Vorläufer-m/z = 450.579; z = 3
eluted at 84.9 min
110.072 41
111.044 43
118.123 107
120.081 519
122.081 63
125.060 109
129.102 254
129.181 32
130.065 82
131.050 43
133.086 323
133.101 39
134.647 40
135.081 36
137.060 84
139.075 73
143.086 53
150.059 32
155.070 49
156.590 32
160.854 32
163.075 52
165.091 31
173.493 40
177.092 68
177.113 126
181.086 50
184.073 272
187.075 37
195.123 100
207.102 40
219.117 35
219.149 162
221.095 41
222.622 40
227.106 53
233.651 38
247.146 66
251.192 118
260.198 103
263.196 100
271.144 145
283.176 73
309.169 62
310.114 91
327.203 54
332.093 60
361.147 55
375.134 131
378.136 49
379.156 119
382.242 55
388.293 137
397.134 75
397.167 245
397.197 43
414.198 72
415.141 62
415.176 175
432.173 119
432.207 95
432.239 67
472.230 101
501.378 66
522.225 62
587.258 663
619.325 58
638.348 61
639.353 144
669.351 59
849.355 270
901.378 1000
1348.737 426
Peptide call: REWDFDLKKL
ID confidence: very high, 99%
Mods: none
Monoisotopic mass: 1348.7139 Da
Intensity explained: 24%
Bonds covered: 5 of 9
Taxon: Homo sapiens
Precursor neutral mass: 1348.715 Da
Marked peaks: 120.081 = imm(F) | 251.192 = y4++ | 260.198 = y2 | 382.242 = y6++ | 388.293 = y3 | 472.230 = b3 | 501.378 = y4 | 587.258 = b4 | 849.355 = b6

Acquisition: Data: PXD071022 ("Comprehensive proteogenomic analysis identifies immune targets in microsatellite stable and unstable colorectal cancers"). The sample originates from Homo sapiens. The sample: material: primary tumor tissue (sigmoid colon); clinical group: colon adenocarcinoma; extract: HLA class I peptides (W6/32 immunoprecipitation). Enzyme field: none; sample not digested. The peptides were measured on Orbitrap Ascend.